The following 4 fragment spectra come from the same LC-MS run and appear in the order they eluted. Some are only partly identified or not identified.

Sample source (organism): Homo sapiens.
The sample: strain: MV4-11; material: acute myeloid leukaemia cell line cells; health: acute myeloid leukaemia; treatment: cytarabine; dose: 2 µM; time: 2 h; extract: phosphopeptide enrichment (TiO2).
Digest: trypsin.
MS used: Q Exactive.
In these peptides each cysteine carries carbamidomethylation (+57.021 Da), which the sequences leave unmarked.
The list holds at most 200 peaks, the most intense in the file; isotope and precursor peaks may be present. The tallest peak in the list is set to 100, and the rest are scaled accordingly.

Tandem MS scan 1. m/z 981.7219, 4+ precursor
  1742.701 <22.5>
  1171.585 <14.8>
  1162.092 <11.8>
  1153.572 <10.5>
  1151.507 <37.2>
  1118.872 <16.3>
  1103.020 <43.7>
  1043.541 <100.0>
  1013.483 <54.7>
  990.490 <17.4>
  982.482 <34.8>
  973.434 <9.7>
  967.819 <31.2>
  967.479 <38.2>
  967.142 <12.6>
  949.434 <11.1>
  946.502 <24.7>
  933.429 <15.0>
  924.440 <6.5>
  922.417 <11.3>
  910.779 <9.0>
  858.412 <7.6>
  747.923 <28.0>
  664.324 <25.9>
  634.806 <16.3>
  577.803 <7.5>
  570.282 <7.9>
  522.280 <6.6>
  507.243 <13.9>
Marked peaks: {"946.50": "y9", "1043.54": "y10 +P", "522.28": "y10^2", "1171.59": "y11 +Q", "747.92": "y14^2 +PLL", "570.28": "b7", "933.43": "b20^2", "1153.57": "y11-H2O", "577.80": "y11-NH3^2", "924.44": "b20-H2O^2"}
Proposed peptide: GAAAADLLSSSPESQHGGTQS[Phospho]PGGGQPLLQPTKVDAAEGR selected as M+1
Confidence: 0.45
Other contenders: GAAAADLLSSS[Phospho]PESQHGGTQSPGGGQPLLQPTKVDAAEGR selected as M+1, probability 0.10
Same sequence; the site is what is uncertain.

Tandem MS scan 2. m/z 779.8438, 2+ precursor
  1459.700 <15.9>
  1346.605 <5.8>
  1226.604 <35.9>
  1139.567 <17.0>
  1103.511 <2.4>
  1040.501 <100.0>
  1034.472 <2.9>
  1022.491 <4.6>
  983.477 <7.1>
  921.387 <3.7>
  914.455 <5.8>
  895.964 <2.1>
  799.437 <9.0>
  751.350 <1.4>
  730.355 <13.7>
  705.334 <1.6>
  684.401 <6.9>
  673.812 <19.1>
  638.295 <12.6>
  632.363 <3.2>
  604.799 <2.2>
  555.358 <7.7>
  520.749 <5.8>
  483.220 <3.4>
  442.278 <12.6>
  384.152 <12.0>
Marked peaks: {"442.28": "y4", "555.36": "y5 +L", "684.40": "y6 +E", "799.44": "y7 +D", "914.46": "y8 +D", "983.48": "y9-H3PO4", "1040.50": "y10-H3PO4", "520.75": "y10-H3PO4^2", "1139.57": "y11-H3PO4", "1226.60": "y12-H3PO4"}
Proposed peptide: SFSVGS[Phospho]DDELGPIR
Confidence: 0.95

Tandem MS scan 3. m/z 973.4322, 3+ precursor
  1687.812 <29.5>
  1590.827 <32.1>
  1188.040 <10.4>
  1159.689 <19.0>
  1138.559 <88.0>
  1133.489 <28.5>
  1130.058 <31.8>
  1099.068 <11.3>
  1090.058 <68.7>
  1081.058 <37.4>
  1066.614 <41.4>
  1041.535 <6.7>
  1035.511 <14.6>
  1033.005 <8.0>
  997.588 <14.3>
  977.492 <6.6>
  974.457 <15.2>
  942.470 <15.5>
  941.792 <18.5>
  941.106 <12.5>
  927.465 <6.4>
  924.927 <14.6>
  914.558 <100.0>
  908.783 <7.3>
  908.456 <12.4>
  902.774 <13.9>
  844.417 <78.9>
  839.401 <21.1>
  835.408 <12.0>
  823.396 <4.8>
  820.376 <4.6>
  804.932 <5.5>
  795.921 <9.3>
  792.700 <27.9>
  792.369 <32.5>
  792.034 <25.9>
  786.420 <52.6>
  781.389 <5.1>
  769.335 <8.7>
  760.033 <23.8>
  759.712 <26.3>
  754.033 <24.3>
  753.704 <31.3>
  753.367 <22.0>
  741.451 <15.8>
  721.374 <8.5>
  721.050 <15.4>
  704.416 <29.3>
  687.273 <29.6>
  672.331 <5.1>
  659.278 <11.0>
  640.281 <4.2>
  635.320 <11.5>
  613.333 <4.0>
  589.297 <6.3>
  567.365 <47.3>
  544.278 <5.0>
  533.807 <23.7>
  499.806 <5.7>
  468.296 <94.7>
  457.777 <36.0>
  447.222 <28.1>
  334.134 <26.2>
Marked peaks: {"468.30": "y4", "567.37": "y5 +V", "704.42": "y6 +H", "914.56": "y8 +PL", "457.78": "y8^2", "635.32": "y11^2 +SST[Phospho]", "1687.81": "y15", "844.42": "y15^2", "942.47": "y17^2 +PV", "997.59": "y9-H3PO4", "835.41": "y15-H2O^2", "1138.56": "y21-H3PO4^2", "447.22": "b4-H3PO4", "544.28": "b5-H3PO4", "1133.49": "b10-H3PO4", "687.27": "PPES[Phospho]PV internal"}
Proposed peptide: ISYT[Phospho]PPES[Phospho]PVPSYASST[Phospho]PLHVPVPR
Confidence: 0.45
Other contenders: IS[Phospho]YTPPES[Phospho]PVPSYASST[Phospho]PLHVPVPR, probability 0.15; ISYT[Phospho]PPES[Phospho]PVPSYAS[Phospho]STPLHVPVPR, probability 0.10; ISYT[Phospho]PPES[Phospho]PVPSY[Phospho]ASSTPLHVPVPR, probability 0.05
Same sequence; the site is what is uncertain.

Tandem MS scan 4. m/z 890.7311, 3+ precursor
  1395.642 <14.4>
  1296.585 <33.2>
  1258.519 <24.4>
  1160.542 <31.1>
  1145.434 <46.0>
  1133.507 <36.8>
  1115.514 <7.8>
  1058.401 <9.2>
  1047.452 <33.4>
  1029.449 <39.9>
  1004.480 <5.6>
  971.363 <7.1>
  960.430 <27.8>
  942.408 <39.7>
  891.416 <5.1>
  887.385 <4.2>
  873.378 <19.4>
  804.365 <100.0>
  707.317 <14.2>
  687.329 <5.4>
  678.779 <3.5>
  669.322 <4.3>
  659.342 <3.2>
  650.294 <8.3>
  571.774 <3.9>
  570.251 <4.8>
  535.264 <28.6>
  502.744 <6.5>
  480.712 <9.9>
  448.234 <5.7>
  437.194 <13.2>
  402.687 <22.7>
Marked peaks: {"448.23": "y3 +CLR", "535.26": "y4 +S", "650.29": "y5 +D", "707.32": "y6 +G", "804.37": "y7 +P", "402.69": "y7^2", "971.36": "y8 +S[Phospho]", "1058.40": "y9 +S", "1145.43": "y10 +S", "1258.52": "y11 +L", "687.33": "b8", "873.38": "y8-H3PO4", "437.19": "y8-H3PO4^2", "960.43": "y9-H3PO4", "480.71": "y9-H3PO4^2", "1047.45": "y10-H3PO4", "1160.54": "y11-H3PO4", "570.25": "b7-H2O", "669.32": "b8-H2O"}
Proposed peptide: SESGGLGVSM[Oxidation]VEYVLSSS[Phospho]PGDSCLR selected as M+1
Confidence: 0.90